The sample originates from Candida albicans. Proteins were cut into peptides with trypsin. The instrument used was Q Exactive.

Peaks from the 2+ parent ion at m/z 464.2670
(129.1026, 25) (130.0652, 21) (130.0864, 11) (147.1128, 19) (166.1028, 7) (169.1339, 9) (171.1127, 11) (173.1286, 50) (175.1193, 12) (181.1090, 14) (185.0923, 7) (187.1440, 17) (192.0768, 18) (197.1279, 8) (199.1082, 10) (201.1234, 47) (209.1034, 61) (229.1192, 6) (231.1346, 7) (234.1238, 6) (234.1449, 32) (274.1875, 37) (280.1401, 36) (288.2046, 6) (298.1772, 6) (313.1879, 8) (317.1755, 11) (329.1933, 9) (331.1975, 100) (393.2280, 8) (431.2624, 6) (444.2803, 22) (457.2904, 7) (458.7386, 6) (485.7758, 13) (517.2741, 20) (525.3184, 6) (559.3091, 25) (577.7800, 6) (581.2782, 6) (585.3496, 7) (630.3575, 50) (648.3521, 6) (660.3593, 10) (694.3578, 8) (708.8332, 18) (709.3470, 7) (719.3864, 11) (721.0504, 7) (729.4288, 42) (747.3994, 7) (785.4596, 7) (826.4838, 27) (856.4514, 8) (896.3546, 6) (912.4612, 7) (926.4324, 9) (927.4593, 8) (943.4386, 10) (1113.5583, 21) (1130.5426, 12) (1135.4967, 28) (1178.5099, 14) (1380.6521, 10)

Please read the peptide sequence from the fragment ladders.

The neutral mass is 926.519 Da for the 2+ precursor at m/z 464.2670.

The y series is read from the C-terminus and starts from water plus a proton (19.018):
y1 175.1193: +156.1015 = R
y2 274.1875: +99.0682 = V
y4 517.2741: +243.0866 = possibly D + Q, or E + N, or G + W
y5 630.3575: +113.0834 = L/I
y6 729.4288: +99.0713 = V
y7 826.4838: +97.0550 = P
The whole peptide (MH+) lies 101.04 above the last y ion, matching T

Here is the b series, read from the N-terminus and starting from a proton (1.007):
b2 199.1082: +198.1009 = possibly P + T
b3 298.1772: +99.0690 = V

Putting the steps together: TPVL[243.0866 Da]VR. This is not a full sequence. Any L could be I.

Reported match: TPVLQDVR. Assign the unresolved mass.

Gap 243.0866 -> QD (243.086)
Its calculated mass is 926.519 Da, and the precursor gives 926.519.

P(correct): 0.99
Peaks accounted for:
175.1193,y1
274.1875,y2
517.2741,y4
630.3575,y5
729.4288,y6
826.4838,y7
199.1082,b2
298.1772,b3
171.1127,a2